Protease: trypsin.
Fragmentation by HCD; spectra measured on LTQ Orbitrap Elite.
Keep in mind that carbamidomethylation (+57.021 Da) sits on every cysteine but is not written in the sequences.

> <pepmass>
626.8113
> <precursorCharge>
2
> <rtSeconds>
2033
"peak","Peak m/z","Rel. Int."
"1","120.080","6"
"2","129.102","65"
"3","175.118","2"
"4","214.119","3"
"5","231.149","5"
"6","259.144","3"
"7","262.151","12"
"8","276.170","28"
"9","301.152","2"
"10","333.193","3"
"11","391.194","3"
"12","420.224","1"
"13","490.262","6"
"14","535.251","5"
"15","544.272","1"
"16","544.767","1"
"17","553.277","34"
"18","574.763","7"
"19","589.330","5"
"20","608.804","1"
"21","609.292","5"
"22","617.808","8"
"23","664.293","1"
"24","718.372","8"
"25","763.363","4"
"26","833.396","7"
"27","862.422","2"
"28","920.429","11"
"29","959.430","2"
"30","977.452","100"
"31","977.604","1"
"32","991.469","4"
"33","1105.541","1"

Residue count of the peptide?
Its length is 11 residues.

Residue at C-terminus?
Arginine [R].

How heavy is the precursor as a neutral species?
That works out to 1251.608 Da: (m/z − 1.00728) × 2.

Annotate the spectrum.
ion	m/z
imm. F	120.080
y1+	175.118
b2-NH3+	259.144
y2+	262.151
b2+	276.170
b3+	333.193
y3+	391.194
b4+	420.224
y4+	490.262
b5+	535.251
y10-H2O++	544.272
y10-NH3++	544.767
y10++	553.277
y5+	589.330
parent-H2O++	617.808
b6+	664.293
y6+	718.372
b7+	763.363
y7+	833.396
b8+	862.422
y8+	920.429
y9+	977.452
b9+	991.469
y10+	1105.541

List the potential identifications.
FKGSDEVVESR [99%]

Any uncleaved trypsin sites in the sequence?
The count is 1, after K2.

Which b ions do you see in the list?
b2, b3, b4, b5, b6, b7, b8 and b9.